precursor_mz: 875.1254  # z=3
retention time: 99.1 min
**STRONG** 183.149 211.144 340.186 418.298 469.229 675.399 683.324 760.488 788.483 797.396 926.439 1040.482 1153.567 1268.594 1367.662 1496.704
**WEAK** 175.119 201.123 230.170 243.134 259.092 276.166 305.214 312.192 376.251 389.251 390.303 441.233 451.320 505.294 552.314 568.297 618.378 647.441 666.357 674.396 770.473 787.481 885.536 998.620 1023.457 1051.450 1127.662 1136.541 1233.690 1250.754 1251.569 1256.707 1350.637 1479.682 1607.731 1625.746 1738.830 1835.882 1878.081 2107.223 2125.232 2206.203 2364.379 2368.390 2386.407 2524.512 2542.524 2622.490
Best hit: [+304.2071]-AELGIPLEEVDLNEMNYLTR (prob. 0.99)
Mods: a TMTpro tag on the N-terminus | Explained intensity: 84% | Bonds covered: 19 of 19 | Taxon: Rattus norvegicus | Neutral mass: 2622.354 Da
Annotation: 175.119 (y1), 183.149 (int IP-CO), 211.144 (int IP), 243.134 (int EL), 259.092 (int EE), 276.166 (y2), 305.214 (tag ion), 340.186 (int PLE), 376.251 (b1), 389.251 (y3), 469.229 (int PLEE), 505.294 (b2), 552.314 (y4), 568.297 (int PLEEV), 618.378 (b3), 666.357 (y5), 675.399 (b4), 683.324 (int PLEEVD), 760.488 (a5), 770.473 (b5-H2O), 788.483 (b5), 797.396 (y6), 885.536 (b6), 926.439 (y7), 998.620 (b7), 1023.457 (y8-NH3), 1040.482 (y8), 1127.662 (b8), 1136.541 (y9-NH3), 1153.567 (y9), 1251.569 (y10-NH3), 1256.707 (b9), 1268.594 (y10), 1350.637 (y11-NH3), 1367.662 (y11), 1479.682 (y12-NH3), 1496.704 (y12), 1607.731 (y13-H2O), 1625.746 (y13), 1738.830 (y14), 1835.882 (y15)

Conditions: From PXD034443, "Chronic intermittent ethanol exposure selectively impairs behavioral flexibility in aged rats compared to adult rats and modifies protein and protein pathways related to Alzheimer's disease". The origin of the sample is Rattus norvegicus. Sample conditions: material: hippocampus; time: young adult (8 weeks old at start); tmt mix: ethanol gavage and water gavage rats; fraction: 20. Enzymatic digestion was performed using trypsin. Analysis was carried out on Q Exactive HF.